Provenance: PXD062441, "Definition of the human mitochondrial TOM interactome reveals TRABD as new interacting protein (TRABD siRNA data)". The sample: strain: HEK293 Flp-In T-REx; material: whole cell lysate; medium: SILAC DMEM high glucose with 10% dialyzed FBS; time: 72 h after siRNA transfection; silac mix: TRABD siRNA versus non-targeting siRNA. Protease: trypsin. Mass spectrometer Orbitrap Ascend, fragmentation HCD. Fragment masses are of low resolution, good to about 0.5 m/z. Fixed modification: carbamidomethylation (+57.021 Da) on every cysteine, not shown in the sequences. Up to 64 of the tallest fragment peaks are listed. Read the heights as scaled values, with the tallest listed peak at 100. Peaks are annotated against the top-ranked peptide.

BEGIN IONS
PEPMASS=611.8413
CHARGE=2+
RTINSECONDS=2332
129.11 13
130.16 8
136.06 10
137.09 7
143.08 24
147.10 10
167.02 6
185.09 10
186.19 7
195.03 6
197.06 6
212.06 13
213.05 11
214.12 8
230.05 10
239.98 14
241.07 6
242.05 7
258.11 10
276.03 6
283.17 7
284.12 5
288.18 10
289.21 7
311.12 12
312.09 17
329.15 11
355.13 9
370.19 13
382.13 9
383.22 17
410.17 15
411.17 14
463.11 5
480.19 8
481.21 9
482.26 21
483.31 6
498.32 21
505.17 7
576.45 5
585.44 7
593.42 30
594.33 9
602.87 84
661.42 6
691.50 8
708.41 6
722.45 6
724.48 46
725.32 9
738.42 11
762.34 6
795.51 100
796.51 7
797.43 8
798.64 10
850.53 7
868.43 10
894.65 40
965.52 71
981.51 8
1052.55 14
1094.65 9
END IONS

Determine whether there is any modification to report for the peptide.
Affirmative: a heavy SILAC label on R11.

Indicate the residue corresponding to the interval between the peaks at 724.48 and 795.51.
Between the peaks lies a gap of 71.03, matching alanine (A), for which the residue mass is 71.04.

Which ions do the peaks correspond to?
185.09: y1, 230.05: a2, 258.11: b2, 311.12: b3-H2O, 312.09: b3-NH3, 329.15: b3, 370.19: y3, 410.17: b4-H2O, 480.19: y4-H2O, 481.21: y4-NH3 or b5-H2O, 482.26: b5-NH3, 498.32: y4, 602.87: parent-H2O 2+, 708.41: b7-NH3, 724.48: y6, 725.32: y6 isotope, 795.51: y7, 796.51: y7 isotope, 894.65: y8, 965.52: y9, 1094.65: y10

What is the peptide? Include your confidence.
QEAVALLQGQR[Label:13C(6)15N(4)]
Probability: 99%

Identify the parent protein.
Adapter molecule crk (CRK, P46108), residues 21 to 31.

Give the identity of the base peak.
m/z 795.51 is labelled y7, which refers to the last 7 residues (ALLQGQR), charge 1+.

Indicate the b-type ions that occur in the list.
b2 and b3.

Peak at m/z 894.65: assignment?
The ion observed at m/z 894.65 is y8. It represents the last 8 residues (VALLQGQR), charge 1+.